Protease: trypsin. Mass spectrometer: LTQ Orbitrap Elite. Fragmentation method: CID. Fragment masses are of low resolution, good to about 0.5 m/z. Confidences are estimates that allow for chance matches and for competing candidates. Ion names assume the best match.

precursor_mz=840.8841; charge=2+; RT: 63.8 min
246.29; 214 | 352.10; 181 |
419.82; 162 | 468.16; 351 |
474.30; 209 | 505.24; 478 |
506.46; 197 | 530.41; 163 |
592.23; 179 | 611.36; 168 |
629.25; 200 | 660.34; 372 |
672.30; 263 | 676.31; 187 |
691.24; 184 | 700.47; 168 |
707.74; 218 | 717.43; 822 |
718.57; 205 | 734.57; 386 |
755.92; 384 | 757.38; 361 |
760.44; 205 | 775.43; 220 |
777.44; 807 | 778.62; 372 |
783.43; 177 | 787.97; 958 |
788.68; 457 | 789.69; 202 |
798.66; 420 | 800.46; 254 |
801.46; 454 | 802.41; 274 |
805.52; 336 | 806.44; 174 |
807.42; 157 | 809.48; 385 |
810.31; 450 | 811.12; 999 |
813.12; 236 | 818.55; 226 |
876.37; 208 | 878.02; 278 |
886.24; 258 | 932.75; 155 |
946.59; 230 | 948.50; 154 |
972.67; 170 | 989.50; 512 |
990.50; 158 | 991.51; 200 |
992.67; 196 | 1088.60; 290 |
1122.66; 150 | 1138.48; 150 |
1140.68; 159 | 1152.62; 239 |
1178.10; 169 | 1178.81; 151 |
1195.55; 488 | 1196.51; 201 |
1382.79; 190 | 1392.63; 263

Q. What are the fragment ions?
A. 246.29 (y2) | 505.24 (y5) | 676.31 (y6) | 777.44 (y7) | 876.37 (y8) | 991.51 (y9) | 1138.48 (y10) | 1195.55 (y11) | 805.52 (b10) | 760.44 (y7-NH3) | 468.16 (b7-H2O) | 672.30 (b9-H2O) | 778.62 (y7 iso1) | 806.44 (b10 iso1) | 1196.51 (y11 iso1)

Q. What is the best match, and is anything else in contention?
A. GGGGAGEGFDVTK(carb)SGDAR
Certainty: 90%

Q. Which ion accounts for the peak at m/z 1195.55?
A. The peak at m/z 1195.55 belongs to y11, i.e. the last 11 residues (GFDVTKSGDAR), charge 1+.

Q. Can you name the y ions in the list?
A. y2, y5, y6, y7, y8, y9, y10 and y11.

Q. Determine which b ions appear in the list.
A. b10.

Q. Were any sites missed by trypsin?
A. Zero missed sites.